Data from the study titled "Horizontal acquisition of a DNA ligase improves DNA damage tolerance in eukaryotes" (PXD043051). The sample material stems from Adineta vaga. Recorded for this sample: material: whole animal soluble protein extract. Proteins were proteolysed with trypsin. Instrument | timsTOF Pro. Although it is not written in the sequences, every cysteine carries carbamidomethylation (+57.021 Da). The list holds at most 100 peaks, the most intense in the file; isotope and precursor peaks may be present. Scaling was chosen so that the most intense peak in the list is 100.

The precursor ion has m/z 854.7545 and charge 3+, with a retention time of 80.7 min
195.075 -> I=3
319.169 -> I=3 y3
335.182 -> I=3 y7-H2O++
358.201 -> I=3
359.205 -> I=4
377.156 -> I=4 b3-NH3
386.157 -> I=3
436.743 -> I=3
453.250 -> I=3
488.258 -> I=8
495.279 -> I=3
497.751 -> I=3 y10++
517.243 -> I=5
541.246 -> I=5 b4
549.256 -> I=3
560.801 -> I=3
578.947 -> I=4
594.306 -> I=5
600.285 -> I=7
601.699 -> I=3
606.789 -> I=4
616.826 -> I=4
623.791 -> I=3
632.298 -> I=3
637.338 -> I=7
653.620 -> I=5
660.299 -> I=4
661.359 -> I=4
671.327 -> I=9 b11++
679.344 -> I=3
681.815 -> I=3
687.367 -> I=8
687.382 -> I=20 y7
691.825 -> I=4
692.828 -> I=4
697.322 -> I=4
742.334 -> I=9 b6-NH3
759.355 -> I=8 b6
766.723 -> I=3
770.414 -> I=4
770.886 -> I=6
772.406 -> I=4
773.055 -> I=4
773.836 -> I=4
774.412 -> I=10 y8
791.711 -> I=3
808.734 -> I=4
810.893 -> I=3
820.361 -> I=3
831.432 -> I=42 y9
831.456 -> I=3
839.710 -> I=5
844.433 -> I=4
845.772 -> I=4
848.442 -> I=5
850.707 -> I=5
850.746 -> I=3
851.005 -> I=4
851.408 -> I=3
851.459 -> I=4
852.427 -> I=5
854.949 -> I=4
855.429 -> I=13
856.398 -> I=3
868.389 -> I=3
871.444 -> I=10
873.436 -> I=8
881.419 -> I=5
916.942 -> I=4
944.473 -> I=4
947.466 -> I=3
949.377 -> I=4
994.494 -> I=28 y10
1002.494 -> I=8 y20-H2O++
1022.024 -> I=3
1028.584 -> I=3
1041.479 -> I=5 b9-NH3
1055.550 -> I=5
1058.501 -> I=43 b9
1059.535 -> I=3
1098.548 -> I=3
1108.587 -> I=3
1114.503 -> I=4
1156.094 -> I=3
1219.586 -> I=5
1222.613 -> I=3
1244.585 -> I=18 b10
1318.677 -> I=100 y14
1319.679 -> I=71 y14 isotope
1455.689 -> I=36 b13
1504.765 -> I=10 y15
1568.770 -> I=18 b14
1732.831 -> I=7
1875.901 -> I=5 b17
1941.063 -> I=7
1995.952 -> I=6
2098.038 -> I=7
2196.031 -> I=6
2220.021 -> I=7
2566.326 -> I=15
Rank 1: QHQFFALADWPGGIYGSPSIAGSR (90%)
PTMs: none
Monoisotopic mass: 2561.2452 Da
Error: -1.4 ppm
Explained intensity: 56%
Cleavages seen: 11 of 23
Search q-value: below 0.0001
Measured neutral mass: 2561.242 Da
Stretches of unproven order: Q1-F4, F5-A6, L7-D9, P18-A21, G22-R24